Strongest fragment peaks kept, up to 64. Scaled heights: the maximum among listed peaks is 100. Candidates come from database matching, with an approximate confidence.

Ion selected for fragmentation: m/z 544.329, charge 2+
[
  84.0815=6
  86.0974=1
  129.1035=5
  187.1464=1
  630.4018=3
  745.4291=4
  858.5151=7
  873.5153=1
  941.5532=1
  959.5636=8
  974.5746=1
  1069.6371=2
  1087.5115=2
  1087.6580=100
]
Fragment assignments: y5 (630.4018) | y6 +D (745.4291) | y7 +L (858.5151) | y8 +T (959.5636) | y8-H2O (941.5532) | immonium K-NH3 (84.0815) | immonium L/I (86.0974)
Candidates:
1. KTLDQIRTI [99%]
Calculated mass: 1086.6397 Da; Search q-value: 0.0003; Taxon: Homo sapiens; Observed mass: 1086.643 Da

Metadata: The sample was taken from Homo sapiens. Recorded for this sample: run type: fraction series; strain: SK-N-MC expressing HLA-A*02:01; material: cells; health: Ewing sarcoma; treatment: untreated; extract: HLA class I peptides (bb7.2 immunoprecipitation); fraction: 7. Measurement was carried out with no protease digestion. Which instrument? Orbitrap Fusion.